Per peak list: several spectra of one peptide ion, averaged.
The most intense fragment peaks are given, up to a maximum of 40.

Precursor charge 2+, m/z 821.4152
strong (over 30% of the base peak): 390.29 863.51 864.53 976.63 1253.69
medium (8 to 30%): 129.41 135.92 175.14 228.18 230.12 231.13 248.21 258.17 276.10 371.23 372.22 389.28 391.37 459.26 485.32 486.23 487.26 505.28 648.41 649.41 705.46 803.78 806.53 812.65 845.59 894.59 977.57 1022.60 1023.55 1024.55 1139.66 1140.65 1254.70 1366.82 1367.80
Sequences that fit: {"QFINYLGTSIDASGR": 0.99}
PTMs: none
Chemical formula: C72H112N20O24
Monoisotopic mass: 1640.8158 Da
Backbone bonds with an ion: 11 of 14
Order not shown by the fragments: Q1-F2, A12-G14
Annotated peaks:
175.14 y1
390.29 y4
505.28 y5
705.46 y7
806.53 y8
863.51 y9
976.63 y10
1139.66 y11
1253.69 y12
1366.82 y13
276.10 b2
389.28 b3
1024.55 b9
845.59 y9-H2O
258.17 b2-H2O
371.23 b3-H2O
485.32 b4-H2O
486.23 b4-NH3
648.41 b5-H2O
649.41 b5-NH3
248.21 a2
372.22 b3-NH3 or y4-H2O
812.65 precursor-H2O 2+
391.37 y4 iso1
487.26 b4-NH3 iso1
864.53 y9 iso1
977.57 y10 iso1
1140.65 y11 iso1
1254.70 y12 iso1
1367.80 y13 iso1

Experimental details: The sample comes from Zea mays. The method of fragmentation was HCD. Fragment tolerance: 0.5 m/z.